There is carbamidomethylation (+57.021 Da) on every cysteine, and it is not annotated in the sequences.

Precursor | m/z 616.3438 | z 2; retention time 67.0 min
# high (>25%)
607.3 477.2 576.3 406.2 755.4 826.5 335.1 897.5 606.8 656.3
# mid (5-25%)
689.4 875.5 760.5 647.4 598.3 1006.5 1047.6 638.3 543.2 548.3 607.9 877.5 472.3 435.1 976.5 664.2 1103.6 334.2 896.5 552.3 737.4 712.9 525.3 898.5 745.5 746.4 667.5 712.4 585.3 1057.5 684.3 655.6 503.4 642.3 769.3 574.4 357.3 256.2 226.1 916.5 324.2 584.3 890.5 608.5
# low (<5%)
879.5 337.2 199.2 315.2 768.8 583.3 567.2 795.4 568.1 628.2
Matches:
1. KPEMVVPYLR	confident, 99%
Formula: C57H94N14O14S | Calculated mass: 1230.6795 Da | Precursor mass error: -5.2 ppm | Intensity explained: 26% | Bonds covered: 6 of 9 | From protein: ABC transporter domain-containing protein (AB1Y20_005507, A0AB34J6F6) | Taxon: Prymnesium parvum
Ion assignments:
  548.3 y4+
  647.4 y5+
  324.2 y5++
  877.5 y7+
  1006.5 y8+
  1103.6 y9+
  552.3 y9++
  226.1 b2+
  585.3 b5+
  684.3 b6+
  1057.5 b9+
  337.2 b3-H2O+
  567.2 b5-H2O+
  656.3 a6+
  916.5 a8+
  607.3 parent-H2O++

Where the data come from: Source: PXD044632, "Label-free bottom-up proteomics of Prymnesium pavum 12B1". The biological material was derived from Prymnesium parvum. Conditions of this sample: strain: 12B1; material: lyophilized cell pellet; extract: tryptic peptides (urea/SDS lysate). For digestion, trypsin was used. Spectra from Orbitrap Fusion, fragmentation method CID. Expect fragment mass errors of up to 0.5 m/z.